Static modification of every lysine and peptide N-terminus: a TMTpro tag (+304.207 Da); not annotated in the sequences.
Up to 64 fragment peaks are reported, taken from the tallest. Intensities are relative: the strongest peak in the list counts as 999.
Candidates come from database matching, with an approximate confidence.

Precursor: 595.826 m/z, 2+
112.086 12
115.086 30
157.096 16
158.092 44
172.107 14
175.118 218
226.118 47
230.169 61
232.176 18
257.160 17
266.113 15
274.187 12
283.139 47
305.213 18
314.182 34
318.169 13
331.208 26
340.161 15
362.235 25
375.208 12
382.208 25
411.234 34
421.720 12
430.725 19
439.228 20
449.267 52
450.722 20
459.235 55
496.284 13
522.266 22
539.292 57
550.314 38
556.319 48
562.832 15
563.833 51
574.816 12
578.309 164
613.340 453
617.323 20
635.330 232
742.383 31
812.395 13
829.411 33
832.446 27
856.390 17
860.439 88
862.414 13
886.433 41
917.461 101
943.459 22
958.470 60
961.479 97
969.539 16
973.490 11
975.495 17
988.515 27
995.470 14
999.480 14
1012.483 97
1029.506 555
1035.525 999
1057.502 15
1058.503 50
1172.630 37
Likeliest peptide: GSEGPQGVR
Est. probability: 0.99
PTMs: only the fixed ones; Intensity explained: 42%; Bonds covered: 7 of 8; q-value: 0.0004; Species: Mus musculus; Neutral mass: 1189.637 Da; Order taken from the database: P5-Q6
What each peak is:
175.118,y1
274.187,y2
331.208,y3
556.319,y5
613.340,y6
742.383,y7
829.411,y8
362.235,b1
449.267,b2
578.309,b3
635.330,b4
860.439,b6
917.461,b7
158.092,y1-NH3
257.160,y2-NH3
314.182,y3-NH3
539.292,y5-NH3
812.395,y8-NH3
617.323,b4-H2O
550.314,a3
832.446,a6
283.139,GPQ internal
340.161,GPQG internal
382.208,PQGV internal
112.086,immonium R-NH3
305.213,cleaved tag

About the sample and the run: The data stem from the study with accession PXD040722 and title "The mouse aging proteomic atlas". Sample origin: Mus musculus. Sample conditions: strain: C57BL/6J; genotype: wild type; mixed in run: ages 6, 15, 24 and 30 months. Enzyme: trypsin. MS/MS acquired on Orbitrap Fusion Lumos.